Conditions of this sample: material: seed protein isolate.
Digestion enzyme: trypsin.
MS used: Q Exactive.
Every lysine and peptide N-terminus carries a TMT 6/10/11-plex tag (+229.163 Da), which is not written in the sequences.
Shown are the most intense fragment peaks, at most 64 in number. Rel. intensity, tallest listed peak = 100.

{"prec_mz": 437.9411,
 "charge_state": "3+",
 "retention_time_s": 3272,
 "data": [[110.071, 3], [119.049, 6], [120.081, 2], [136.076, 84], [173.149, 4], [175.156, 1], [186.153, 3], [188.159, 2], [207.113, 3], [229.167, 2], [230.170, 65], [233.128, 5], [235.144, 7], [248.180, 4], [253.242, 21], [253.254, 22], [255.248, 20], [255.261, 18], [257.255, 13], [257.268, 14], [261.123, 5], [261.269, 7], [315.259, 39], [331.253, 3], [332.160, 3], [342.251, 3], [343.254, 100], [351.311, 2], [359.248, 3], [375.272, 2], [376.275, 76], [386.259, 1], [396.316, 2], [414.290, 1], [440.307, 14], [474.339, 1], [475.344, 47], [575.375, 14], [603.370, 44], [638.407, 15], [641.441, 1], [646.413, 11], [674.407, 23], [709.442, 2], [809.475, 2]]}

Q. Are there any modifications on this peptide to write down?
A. The answer is no.

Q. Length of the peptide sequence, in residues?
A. It contains 7 residues.

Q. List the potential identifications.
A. IPYAYVK
Certainty: 99%

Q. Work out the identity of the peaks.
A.
y1+: 376.275
y2+: 475.344
y3+: 638.407
y4+: 709.442
b1+: 343.254
b2+: 440.307
b3+: 603.370
b4+: 674.407
y1-NH3+: 359.248
a1+: 315.259
a3+: 575.375
a4+: 646.413
internal-PY-CO: 233.128
internal-PY: 261.123
internal-PYA: 332.160
imm. Y: 136.076
whole tag: 230.170

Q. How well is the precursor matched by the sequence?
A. The expected m/z is 437.9407, making the error +0.8 ppm.